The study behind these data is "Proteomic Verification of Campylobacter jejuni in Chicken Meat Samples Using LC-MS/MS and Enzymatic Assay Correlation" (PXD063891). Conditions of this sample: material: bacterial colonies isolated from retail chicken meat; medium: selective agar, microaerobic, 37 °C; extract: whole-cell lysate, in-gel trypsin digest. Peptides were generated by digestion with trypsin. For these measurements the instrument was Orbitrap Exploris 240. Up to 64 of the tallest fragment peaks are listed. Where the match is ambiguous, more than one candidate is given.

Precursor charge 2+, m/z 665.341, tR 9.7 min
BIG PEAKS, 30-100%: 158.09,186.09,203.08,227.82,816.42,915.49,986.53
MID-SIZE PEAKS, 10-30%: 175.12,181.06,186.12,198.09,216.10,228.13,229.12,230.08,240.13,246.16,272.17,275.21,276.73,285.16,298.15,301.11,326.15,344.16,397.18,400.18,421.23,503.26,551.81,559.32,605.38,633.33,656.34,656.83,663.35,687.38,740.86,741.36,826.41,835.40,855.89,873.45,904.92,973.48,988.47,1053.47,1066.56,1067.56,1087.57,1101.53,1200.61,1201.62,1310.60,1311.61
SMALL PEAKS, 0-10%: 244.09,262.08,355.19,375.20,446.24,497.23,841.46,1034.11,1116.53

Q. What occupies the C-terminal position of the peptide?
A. Arginine, R.

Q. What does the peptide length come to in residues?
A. It contains 13 residues.

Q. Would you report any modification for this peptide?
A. No reportable modification.

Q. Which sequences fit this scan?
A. GANTAVEQIAEAR
Est. probability: 0.99

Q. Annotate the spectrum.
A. 175.12 y1 +R | 246.16 y2 +A | 375.20 y3 +E | 446.24 y4 +A | 559.32 y5 +I | 687.38 y6 +Q | 816.42 y7 +E | 915.49 y8 +V | 986.53 y9 +A | 1087.57 y10 +T | 1201.62 y11 +N | 344.16 b4 | 158.09 y1-NH3 | 326.15 b4-H2O | 397.18 b5-H2O | 497.23 b6-NH3 | 656.34 precursor-H2O++ | 656.83 precursor-NH3++

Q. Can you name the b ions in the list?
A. b4.

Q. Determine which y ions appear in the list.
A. y1, y2, y3, y4, y5, y6, y7, y8, y9, y10 and y11.

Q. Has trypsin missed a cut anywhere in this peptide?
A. Missed sites: 0.